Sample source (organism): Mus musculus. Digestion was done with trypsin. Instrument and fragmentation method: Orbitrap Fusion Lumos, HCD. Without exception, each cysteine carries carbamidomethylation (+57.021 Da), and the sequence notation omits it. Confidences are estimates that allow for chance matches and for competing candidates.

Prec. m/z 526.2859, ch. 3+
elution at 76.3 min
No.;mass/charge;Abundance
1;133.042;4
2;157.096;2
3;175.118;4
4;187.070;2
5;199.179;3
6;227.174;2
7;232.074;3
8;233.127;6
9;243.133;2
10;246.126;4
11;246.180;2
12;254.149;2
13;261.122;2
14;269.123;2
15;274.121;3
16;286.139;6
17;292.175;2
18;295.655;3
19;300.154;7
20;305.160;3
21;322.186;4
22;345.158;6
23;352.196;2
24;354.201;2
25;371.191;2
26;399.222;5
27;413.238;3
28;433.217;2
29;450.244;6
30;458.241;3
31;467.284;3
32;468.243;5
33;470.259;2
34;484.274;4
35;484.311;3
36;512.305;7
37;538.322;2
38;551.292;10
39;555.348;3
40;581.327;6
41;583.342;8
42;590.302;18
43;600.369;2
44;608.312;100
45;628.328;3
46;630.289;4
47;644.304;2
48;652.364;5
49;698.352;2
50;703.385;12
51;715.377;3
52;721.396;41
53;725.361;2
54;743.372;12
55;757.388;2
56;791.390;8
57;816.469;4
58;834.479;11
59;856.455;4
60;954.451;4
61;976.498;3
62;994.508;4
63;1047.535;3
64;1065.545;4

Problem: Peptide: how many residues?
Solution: It contains 14 residues.

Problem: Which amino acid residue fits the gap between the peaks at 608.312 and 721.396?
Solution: The residue mass of leucine or isoleucine (L/I) is 113.084, which matches the gap of 113.084.

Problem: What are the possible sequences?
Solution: VGQ[Deamidated]LLACLIGTQFR
P(correct): 0.99

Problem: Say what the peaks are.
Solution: 175.118 -> y1 | 322.186 -> y2 | 450.244 -> y3 | 551.292 -> y4 | 608.312 -> y5 | 721.396 -> y6 | 834.479 -> y7 | 994.508 -> y8 | 1065.545 -> y9 | 157.096 -> b2 | 286.139 -> b3 | 399.222 -> b4 | 512.305 -> b5 | 583.342 -> b6 | 743.372 -> b7 | 856.455 -> b8 | 305.160 -> y2-NH3 | 433.217 -> y3-NH3 | 590.302 -> y5-H2O | 295.655 -> y5-H2O++ | 703.385 -> y6-H2O | 352.196 -> y6-H2O++ | 816.469 -> y7-H2O | 976.498 -> y8-H2O | 1047.535 -> y9-H2O | 725.361 -> b7-H2O | 484.311 -> a5 | 555.348 -> a6 | 715.377 -> a7 | 187.070 -> GQ[Deamidated] internal | 199.179 -> LL-CO internal | 227.174 -> LL internal | 232.074 -> AC internal | 243.133 -> Q[Deamidated]L internal | 246.126 -> CL-CO internal | 274.121 -> CL internal | 300.154 -> GQ[Deamidated]L internal | 345.158 -> LAC internal | 413.238 -> GQ[Deamidated]LL internal | 458.241 -> LLAC internal | 133.042 -> imm. C(cam)

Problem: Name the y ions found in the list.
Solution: y1, y2, y3, y4, y5, y6, y7, y8 and y9.

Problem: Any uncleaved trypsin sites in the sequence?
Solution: Zero missed sites.